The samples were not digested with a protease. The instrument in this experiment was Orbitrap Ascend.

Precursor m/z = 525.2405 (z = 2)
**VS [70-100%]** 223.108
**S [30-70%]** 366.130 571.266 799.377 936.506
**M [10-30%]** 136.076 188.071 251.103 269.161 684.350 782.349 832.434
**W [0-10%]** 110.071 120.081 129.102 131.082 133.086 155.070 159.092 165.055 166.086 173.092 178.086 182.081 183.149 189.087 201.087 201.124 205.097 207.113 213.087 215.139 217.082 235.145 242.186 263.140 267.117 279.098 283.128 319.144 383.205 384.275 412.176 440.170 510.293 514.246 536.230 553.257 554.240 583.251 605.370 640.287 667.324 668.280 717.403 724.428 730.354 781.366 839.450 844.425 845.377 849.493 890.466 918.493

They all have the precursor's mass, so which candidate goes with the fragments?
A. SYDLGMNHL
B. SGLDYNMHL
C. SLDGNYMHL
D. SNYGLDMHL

Best fit: A

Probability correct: 99%
Fragment ions: 110.071 is imm(H), 136.076 is imm(Y), 223.108 is a2, 251.103 is b2, 269.161 is y2, 279.098 is int(YD), 366.130 is b3, 383.205 is y3, 440.170 is int(GMNH), 514.246 is y4, 536.230 is b5, 554.240 is y5-NH3, 571.266 is y5, 667.324 is y6-NH3, 684.350 is y6, 781.366 is y7-H2O, 782.349 is y7-NH3, 799.377 is y7
Likely also present: LPDTLKVTY (2+, m/z 525.30): 182.081 is y1, 283.128 is y2, 510.293 is y4, 724.428 is y6, 839.450 is y7, 936.506 is y8